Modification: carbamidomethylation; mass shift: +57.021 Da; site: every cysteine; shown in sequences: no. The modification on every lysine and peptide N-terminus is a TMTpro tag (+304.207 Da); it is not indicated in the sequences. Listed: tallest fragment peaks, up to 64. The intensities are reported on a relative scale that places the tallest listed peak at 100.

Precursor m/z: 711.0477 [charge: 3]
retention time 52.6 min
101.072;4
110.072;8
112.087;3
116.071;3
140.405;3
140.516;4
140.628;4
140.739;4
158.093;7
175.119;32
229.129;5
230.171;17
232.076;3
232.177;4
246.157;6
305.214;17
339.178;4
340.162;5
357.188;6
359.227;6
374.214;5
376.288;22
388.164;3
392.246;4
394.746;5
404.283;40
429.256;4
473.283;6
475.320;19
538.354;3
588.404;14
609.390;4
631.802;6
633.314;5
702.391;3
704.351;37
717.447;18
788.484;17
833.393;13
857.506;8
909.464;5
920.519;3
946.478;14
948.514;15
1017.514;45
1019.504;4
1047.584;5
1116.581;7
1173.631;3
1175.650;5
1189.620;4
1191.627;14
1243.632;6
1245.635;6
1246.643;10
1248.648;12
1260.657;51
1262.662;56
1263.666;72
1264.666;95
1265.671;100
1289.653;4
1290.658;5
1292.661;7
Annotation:
305.214,cleaved tag
110.072,imm. H
631.802,b8(2+)
909.464,b5
392.246,b1
101.072,imm. Q
609.390,y3
538.354,y2
Candidates:
  SPYQEHTDFLASK (prob. 90%)
Chemical formula: C84[13C]14H149N19[15N]4O29; Precursor error: -1.4 ppm; Explained intensity: 5%; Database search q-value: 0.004; Order not shown by the fragments: P2-E5, H6-D8, F9-L10, S12-K13
Probably mixed in: VALEACVQAR, 2+, precursor 710.90. Ions: y1 175.119, y2 246.157, y3 374.214, y4 473.283, b2 475.320, b3 588.404, y5 633.314, y6 704.351, b4 717.447, b5 788.484, y7 833.393, y8 946.478, b6 948.514, y9 1017.514, b7 1047.584

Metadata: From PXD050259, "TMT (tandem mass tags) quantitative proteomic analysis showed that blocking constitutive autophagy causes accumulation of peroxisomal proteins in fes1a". Source organism: Arabidopsis thaliana. Nine-day-old seedlings were lysed in SDT buffer, digested with trypsin by FASP, and 100 µg peptides per sample were TMT-labelled. The pooled peptides were fractionated and analysed by LC-MS/MS on a Q Exactive HF. Sample details: material: seedlings; medium: MS solid medium. The peptides result from digestion with trypsin. Instrument and fragmentation method: Q Exactive HF, HCD.